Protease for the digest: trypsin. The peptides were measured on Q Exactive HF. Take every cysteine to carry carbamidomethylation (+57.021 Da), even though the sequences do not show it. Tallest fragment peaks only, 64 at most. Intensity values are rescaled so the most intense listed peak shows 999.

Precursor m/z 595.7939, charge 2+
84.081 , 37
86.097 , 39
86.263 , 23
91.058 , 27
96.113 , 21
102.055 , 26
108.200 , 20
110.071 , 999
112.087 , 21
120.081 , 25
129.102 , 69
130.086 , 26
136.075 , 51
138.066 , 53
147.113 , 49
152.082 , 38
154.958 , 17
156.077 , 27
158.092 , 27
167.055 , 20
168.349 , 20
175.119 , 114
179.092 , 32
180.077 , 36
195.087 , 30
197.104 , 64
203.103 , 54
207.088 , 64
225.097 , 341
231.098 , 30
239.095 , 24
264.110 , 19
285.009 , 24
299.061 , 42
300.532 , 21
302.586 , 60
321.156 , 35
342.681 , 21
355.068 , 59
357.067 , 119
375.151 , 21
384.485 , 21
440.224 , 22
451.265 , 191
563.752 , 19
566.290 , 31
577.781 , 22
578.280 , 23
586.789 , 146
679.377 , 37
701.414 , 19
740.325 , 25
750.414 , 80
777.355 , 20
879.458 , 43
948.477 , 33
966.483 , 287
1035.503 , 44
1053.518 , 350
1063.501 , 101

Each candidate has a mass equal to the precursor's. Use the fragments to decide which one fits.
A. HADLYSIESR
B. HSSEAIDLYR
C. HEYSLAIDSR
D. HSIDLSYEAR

Answer: B
Matching b and y ions: 2 for A, 10 for B, 2 for C and 5 for D.

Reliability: very high
Annotated peaks:
86.097: Imm-L/I
102.055: Imm-E
110.071: Imm-H
112.087: Imm-R-NH3
136.075: Imm-Y
158.092: y1-NH3
175.119: y1
197.104: a2
207.088: b2-H2O
225.097: b2
321.156: y2-NH3
375.151: internal-SSEA
451.265: y3
566.290: y4
586.789: precursor-H2O²⁺
679.377: y5
740.325: b7
750.414: y6
879.458: y7
948.477: y8-H2O
966.483: y8
1035.503: y9-H2O
1053.518: y9